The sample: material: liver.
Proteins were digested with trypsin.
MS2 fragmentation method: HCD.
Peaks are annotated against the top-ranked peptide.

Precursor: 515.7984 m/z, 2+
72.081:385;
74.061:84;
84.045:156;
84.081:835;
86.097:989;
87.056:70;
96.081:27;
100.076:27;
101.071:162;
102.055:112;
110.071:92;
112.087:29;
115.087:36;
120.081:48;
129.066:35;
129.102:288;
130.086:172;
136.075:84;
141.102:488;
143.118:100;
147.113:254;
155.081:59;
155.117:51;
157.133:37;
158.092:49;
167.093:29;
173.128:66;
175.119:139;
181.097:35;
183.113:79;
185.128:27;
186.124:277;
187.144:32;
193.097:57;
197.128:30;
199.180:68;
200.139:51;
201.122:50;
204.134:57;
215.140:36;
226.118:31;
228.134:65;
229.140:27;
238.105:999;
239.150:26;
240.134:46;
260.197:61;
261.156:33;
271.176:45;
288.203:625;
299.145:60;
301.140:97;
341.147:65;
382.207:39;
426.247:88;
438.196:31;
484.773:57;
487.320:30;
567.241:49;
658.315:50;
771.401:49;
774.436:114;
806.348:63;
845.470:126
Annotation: 74.061 imm. T, 84.081 imm. K-NH3, 86.097 imm. L/I, 87.056 imm. N, 129.102 y1-H2O, 130.086 y1-NH3, 147.113 y1, 186.124 b1, 239.150 b2-H2O, 240.134 b2-NH3, 260.197 y2, 487.320 y4, 658.315 b6, 771.401 b7, 774.436 y7, 845.470 y8
Call: [+57.0215]-KATADNLIK
Certainty: favoured
Other possibilities: K[+57.0215]ATADNLIK (outside chance)
These differ only in where the modification sits.
Neutral mass: 1029.582 Da